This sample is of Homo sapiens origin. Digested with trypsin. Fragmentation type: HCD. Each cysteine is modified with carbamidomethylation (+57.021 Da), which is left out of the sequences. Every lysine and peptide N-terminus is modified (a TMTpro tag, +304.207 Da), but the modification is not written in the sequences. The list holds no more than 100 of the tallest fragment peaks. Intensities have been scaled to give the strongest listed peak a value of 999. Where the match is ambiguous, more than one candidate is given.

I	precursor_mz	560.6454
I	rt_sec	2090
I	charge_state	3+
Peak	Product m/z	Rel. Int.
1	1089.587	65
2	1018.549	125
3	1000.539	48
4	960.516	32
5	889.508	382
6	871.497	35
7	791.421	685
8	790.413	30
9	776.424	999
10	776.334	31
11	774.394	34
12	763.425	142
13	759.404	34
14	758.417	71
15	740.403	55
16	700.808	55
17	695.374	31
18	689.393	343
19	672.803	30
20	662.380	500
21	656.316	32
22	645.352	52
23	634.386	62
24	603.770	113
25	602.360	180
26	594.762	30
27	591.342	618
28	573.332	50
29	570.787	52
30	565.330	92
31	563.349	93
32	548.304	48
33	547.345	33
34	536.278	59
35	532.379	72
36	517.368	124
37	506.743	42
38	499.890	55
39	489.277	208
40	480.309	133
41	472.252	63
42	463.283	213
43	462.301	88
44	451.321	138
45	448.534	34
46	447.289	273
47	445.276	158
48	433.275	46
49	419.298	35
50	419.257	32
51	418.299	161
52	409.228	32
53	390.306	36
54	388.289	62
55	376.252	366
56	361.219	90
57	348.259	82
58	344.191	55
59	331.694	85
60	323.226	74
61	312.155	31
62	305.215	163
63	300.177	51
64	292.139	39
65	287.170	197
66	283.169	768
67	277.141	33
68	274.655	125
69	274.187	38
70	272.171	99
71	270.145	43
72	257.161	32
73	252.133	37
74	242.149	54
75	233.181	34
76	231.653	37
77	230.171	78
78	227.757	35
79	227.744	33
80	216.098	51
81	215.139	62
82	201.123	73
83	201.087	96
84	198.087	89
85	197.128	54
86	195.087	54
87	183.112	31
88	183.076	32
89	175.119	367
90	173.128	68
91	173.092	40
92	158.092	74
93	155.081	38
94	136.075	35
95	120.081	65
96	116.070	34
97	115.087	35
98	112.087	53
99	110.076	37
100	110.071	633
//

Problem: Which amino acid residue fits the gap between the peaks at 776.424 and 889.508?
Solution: The distance between the peaks is 113.084, which fits the residue mass of leucine or isoleucine (L/I), 113.084.

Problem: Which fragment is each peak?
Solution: y1 at 175.119, y2 at 274.187, y3 at 361.219, y4 at 489.277, y5 at 602.360, y6 at 689.393, y7 at 776.424, y8 at 889.508, y9 at 1018.549, y10 at 1089.587, b1 at 376.252, b2 at 463.283, b3 at 591.342, b4 at 662.380, b5 at 791.421, y1-17 at 158.092, y2-17 at 257.161, y3-17 at 344.191, y4-17 at 472.252, y7-18 at 758.417, y7-17 at 759.404, y8-18 at 871.497, y9-18 at 1000.539, b2-18 at 445.276, b3-18 at 573.332, b4-17 at 645.352, b5-17 at 774.394, a1 at 348.259, a3 at 563.349, a4 at 634.386, a5 at 763.425, int(AE-28) at 173.092, int(IS-28) at 173.128, int(AE-18) at 183.076, int(IS-18) at 183.112, int(SQ-18) at 198.087, int(AE) at 201.087, int(IS) at 201.123, int(SQ) at 216.098, int(LQ) at 242.149, R-17 immonium at 112.087, cleaved tag at 305.215

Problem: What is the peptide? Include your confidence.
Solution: ASQAEISSLQSVR - firm

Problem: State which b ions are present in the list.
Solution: b1, b2, b3, b4 and b5.